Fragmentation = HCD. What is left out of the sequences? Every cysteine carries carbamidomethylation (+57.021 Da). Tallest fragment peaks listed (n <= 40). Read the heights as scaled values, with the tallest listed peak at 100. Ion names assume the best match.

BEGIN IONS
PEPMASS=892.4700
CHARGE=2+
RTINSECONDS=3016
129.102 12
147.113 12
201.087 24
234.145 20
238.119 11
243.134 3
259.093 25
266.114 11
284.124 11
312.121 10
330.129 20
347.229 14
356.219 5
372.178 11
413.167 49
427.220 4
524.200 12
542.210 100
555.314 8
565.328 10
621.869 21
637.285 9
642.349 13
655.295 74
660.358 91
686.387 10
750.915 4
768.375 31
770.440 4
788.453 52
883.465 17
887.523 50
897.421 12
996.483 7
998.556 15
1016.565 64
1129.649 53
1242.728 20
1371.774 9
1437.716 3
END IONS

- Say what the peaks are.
  b5: 542.210
y6: 660.358
b6: 655.295
y9: 1016.565
y10: 1129.649
y7: 788.453
y8: 887.523
b4: 413.167
b7: 768.375
internal EE: 259.093
internal AE: 201.087
y11(2+): 621.869
y2: 234.145
y11: 1242.728
internal AEE: 330.129
parent-18(2+): 883.465
y9-18: 998.556
y3: 347.229
y6-18: 642.349
b5-18: 524.200
b8: 897.421
y1-18: 129.102
y1: 147.113
b3-18: 266.114
b3: 284.124
internal EEL: 372.178
y12(2+): 686.387
y10(2+): 565.328
internal AEE-18: 312.121
y12: 1371.774
b6-18: 637.285
b9: 996.483
internal ELL: 356.219
y7-18: 770.440
y13(2+): 750.915
internal PSEL: 427.220
b13: 1437.716
internal EL: 243.134

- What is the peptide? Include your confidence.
  [-17.0265]-QTAEELLEVKPSELSK (0.99)